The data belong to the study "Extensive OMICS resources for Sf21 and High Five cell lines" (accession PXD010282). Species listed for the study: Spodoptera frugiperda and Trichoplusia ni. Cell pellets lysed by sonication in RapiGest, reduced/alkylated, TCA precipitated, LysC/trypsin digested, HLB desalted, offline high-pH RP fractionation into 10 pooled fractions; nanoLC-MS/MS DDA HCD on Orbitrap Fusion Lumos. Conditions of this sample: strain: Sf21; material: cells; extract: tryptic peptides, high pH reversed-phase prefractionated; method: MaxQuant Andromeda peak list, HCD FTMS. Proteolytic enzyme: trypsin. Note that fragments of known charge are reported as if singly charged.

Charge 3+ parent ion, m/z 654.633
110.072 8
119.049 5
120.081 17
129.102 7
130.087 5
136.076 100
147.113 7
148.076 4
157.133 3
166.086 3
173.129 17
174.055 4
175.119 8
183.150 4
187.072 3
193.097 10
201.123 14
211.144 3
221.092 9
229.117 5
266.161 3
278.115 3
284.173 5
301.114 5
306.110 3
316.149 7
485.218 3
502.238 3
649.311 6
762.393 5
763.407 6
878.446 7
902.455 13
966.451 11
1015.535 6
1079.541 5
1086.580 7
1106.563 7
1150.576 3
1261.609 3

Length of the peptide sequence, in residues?
It contains 16 residues.

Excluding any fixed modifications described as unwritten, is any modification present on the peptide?
Yep: oxidation on M11 and dioxidation on W14.

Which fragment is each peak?
y1 +K = 147.11 | y2 +H = 284.17 | y3 +W[+31.9898] = 502.24 | y4 +F = 649.31 | y5 +L = 762.39 | y7 +GM[+15.9949] = 966.45 | y8 +L = 1079.54 | y9 +A = 1150.58 | b2 +YG = 221.09 | y1-H2O = 129.10 | y1-NH3 = 130.09 | y2-H2O = 266.16 | y3-NH3 = 485.22 | y7-CH4SO = 902.46 | y8-CH4SO = 1015.54 | y9-CH4SO = 1086.58 | y10-NH3 = 1261.61 | a2 = 193.10 | GE internal = 187.07 | YN internal = 278.12 | NGE internal = 301.11 | immonium H = 110.07 | immonium F = 120.08 | immonium Y = 136.08

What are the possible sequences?
YGYNGEQALGM[+15.9949]LFW[+31.9898]HK
Reliability: high

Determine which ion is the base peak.
Peak m/z 136.076 -> immonium Y: the immonium ion of tyrosine.